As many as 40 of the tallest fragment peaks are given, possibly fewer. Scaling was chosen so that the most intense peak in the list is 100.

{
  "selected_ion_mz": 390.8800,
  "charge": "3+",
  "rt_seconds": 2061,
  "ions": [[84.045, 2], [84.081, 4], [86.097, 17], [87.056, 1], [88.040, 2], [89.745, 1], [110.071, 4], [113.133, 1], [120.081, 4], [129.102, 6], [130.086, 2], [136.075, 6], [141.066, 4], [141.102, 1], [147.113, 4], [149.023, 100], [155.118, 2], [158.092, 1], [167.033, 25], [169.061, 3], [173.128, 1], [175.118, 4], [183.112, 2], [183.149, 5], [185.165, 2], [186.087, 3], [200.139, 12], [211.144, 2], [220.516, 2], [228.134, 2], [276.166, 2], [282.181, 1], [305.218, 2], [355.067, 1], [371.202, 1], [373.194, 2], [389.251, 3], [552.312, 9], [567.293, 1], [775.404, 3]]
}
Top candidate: ANPLAYGISHK
Certainty: highly likely
Not ruled out: none in contention
PTMs: none; Theoretical neutral mass: 1169.6193 Da; Precursor mass error: -1.0 ppm; Cleavages seen: 4 of 10; Protein match: Activating signal cointegrator 1 complex subunit 3 (ASCC3, Q8N3C0); Organism: Homo sapiens; Neutral mass: 1169.618 Da; Residues the ladder does not order: A1-N2, P3-L4, A5-I8, S9-H10
Fragment annotation: 84.081 is Imm-K-NH3, 86.097 is Imm-L/I, 87.056 is Imm-N, 110.071 is Imm-H, 129.102 is y1-H2O, 130.086 is y1-NH3, 136.075 is Imm-Y, 147.113 is y1, 158.092 is a2, 169.061 is b2-NH3, 186.087 is b2, 371.202 is y3, 775.404 is y7

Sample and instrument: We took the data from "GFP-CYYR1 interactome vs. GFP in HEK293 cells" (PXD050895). Biological source: Homo sapiens. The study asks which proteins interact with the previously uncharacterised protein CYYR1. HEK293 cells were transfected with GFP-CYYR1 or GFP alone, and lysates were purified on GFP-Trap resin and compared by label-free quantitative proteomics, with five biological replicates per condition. Sample conditions: strain: HEK293; material: cell lysate; extract: GFP-Trap affinity pull-down. The proteins were cleaved with trypsin. For these measurements the instrument was Q Exactive HF-X and fragmentation was done by HCD.